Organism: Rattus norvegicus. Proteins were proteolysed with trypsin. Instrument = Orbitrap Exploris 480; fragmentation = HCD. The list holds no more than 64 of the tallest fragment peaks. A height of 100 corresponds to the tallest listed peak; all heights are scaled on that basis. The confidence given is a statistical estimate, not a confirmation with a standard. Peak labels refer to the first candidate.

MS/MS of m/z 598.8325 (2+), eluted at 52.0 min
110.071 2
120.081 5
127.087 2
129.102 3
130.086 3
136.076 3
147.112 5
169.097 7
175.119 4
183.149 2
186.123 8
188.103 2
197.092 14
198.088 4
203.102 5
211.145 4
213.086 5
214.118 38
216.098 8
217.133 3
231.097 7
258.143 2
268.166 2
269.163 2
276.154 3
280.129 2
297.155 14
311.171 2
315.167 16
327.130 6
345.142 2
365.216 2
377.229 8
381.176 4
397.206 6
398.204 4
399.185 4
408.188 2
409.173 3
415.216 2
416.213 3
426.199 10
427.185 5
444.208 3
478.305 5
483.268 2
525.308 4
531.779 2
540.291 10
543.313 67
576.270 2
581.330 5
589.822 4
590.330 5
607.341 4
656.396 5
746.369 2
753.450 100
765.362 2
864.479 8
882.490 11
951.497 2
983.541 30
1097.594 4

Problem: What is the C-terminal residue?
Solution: Lysine, K.

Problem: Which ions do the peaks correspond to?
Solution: 753.450: y7, 543.313: y5, 214.118: b2, 983.541: y9, 315.167: b3, 297.155: b3-H2O, 197.092: b2-NH3, 882.490: y8, 540.291: y10-H2O^2, 426.199: b4-H2O, 186.123: a2, 377.229: y7^2, 216.098: internal NT, 864.479: y8-H2O, 231.097: internal TE, 397.206: internal PGIE, 327.130: internal NTE-H2O, 656.396: y6, 213.086: internal TE-H2O, 478.305: internal PLPGI, 147.112: y1, 203.102: internal TE-CO, 427.185: b4-NH3, 525.308: y5-H2O, 211.145: internal PL, 607.341: internal PLPGIE, 198.088: internal NT-H2O, 589.822: precursor-H2O^2, 129.102: y1-H2O, 276.154: y2, 444.208: b4, 416.213: a4, 130.086: y1-NH3, 183.149: internal PL-CO, 268.166: internal LPG, 483.268: y9-H2O^2, 258.143: y2-H2O, 188.103: internal NT-CO, 365.216: internal PLPG, 345.142: internal NTE

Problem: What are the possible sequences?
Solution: VNTEPLPGIEK (0.99)

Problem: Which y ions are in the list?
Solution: y1, y2, y5, y6, y7, y8 and y9.

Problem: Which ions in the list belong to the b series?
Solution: b2, b3 and b4.